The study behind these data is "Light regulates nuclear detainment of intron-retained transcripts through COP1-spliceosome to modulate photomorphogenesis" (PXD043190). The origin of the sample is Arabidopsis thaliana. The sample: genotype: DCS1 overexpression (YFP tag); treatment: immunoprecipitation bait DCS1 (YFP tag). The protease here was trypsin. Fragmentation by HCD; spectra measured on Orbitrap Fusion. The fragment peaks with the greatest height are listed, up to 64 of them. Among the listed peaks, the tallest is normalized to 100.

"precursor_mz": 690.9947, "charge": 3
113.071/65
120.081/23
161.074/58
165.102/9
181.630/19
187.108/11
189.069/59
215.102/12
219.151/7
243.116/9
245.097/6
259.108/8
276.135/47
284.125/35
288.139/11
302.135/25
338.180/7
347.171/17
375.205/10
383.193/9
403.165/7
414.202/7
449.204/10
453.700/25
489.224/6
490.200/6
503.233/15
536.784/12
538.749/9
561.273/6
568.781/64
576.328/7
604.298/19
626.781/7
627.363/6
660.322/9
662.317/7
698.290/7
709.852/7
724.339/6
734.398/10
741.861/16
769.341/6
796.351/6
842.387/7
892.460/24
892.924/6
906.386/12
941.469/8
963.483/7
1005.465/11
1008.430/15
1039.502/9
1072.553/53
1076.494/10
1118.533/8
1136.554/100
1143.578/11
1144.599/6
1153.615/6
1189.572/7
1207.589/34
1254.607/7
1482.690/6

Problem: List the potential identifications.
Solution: GMVDSVFQAPM[Oxidation]GTGTHHAVL
Chance of being right: 99%

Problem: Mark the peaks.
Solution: 120.081 imm F, 161.074 a2+, 187.108 internal SV, 189.069 b2+, 215.102 internal VD, 245.097 internal PM[Oxidation], 276.135 internal FQ, 284.125 internal VDS-H2O, 288.139 b3+, 302.135 internal VDS, 347.171 internal FQA, 375.205 internal VFQ, 403.165 b4+, 449.204 internal DSVF, 490.200 b5+, 536.784 y11-CH4SO++, 568.781 y11++, 576.328 y5+, 604.298 y12++, 734.398 y7+, 741.861 y14++, 892.460 y9+, 1039.502 y10+, 1072.553 y11-CH4SO+, 1118.533 y11-H2O+, 1136.554 y11+, 1189.572 y12-H2O+, 1207.589 y12+

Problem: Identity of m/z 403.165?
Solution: Peak at m/z 403.165, assigned b4+: the first 4 residues (GMVD), charge 1+.

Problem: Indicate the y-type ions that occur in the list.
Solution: y5, y7, y9, y10, y11, y12 and y14.

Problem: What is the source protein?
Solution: Ribulose bisphosphate carboxylase/oxygenase activase, chloroplastic (RCA, P10896), residues 90 to 109; number of other genes with the same peptide: 1.

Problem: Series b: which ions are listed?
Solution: b2, b3, b4 and b5.